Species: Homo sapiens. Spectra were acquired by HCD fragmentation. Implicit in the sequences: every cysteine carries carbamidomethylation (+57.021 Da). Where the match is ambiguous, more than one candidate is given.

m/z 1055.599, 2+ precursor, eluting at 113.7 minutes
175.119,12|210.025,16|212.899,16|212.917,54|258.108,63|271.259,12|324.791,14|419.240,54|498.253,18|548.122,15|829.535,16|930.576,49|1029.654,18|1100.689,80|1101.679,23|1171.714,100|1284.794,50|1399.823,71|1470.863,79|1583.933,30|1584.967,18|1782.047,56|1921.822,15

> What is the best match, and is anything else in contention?
AGEAPTLADLAAVTALLLPFR
Conf.: confident, 99%
Alternative assignments: nothing close

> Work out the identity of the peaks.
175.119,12 y1|210.025,16 ?|212.899,16 ?|212.917,54 ?|258.108,63 b3|271.259,12 ?|324.791,14 ?|419.240,54 y3|498.253,18 internal PTLAD|548.122,15 ?|829.535,16 y7|930.576,49 y8|1029.654,18 y9|1100.689,80 y10|1101.679,23 ?|1171.714,100 y11|1284.794,50 y12|1399.823,71 y13|1470.863,79 y14|1583.933,30 y15|1584.967,18 ?|1782.047,56 y17|1921.822,15 ?

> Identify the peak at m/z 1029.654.
m/z 1029.654, ion y9, the last 9 residues (VTALLLPFR), charge 1+.